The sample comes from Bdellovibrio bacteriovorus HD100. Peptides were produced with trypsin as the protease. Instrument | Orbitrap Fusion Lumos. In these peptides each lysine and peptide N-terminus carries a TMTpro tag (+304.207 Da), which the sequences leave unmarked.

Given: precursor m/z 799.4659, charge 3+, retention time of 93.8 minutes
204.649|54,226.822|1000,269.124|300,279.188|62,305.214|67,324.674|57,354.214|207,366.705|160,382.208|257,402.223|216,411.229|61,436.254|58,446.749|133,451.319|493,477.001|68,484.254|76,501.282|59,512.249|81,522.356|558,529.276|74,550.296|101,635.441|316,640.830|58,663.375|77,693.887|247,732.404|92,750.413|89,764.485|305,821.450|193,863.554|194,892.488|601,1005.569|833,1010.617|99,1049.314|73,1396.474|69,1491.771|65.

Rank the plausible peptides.
MNLSAALPGNLFVELAK (prob. 0.99)

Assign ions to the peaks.
269.124 (PGN internal), 305.214 (cleaved tag), 382.208 (LPGN internal), 436.254 (b1), 451.319 (y1), 522.356 (y2), 529.276 (PGNLF internal), 550.296 (b2), 635.441 (y3), 663.375 (b3), 732.404 (b4-H2O), 750.413 (b4), 764.485 (y4), 821.450 (b5), 863.554 (y5), 892.488 (b6), 1005.569 (b7), 1010.617 (y6)

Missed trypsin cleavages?
There are none.

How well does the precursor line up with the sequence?
The calculated value is m/z 799.4671, and the resulting error is -1.5 ppm.